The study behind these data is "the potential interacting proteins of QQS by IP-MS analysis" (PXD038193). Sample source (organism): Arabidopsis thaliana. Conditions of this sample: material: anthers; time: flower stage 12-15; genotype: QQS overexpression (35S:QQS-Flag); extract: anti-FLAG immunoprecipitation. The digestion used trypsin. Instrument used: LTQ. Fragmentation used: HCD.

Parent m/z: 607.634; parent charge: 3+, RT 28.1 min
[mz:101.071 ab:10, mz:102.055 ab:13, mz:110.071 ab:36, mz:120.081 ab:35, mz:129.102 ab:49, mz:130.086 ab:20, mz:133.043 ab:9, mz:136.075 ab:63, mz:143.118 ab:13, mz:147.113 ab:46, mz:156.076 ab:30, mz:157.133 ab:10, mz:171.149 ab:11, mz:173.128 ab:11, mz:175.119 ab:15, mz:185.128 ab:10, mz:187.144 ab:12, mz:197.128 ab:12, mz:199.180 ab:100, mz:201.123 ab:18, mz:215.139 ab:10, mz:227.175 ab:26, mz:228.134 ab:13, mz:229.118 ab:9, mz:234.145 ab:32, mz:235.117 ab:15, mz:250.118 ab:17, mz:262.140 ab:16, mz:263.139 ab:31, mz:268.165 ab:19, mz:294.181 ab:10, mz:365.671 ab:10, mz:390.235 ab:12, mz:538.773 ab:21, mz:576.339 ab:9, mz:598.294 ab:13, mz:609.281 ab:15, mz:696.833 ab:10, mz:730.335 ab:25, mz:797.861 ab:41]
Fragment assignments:
ion	m/z
immonium E	102.055
immonium H	110.071
y1-H2O	129.102
y1-NH3	130.086
immonium C(cam)	133.043
immonium Y	136.075
y1	147.113
internal IS-CO	173.128
a2	199.180
internal IS	201.123
b2	227.175
y2	234.145
y4	390.235
y6	576.339
y12^2	696.833
y14^2	797.861
Possible sequences:
1. LISDC(cam)NEHYLSVGVSK, probable
PTMs: carbamidomethylation on C5
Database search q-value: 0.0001
Measured neutral mass: 1819.880 Da
Stretches of unproven order: S3-D4, C5-L10, S11-V12, G13-V14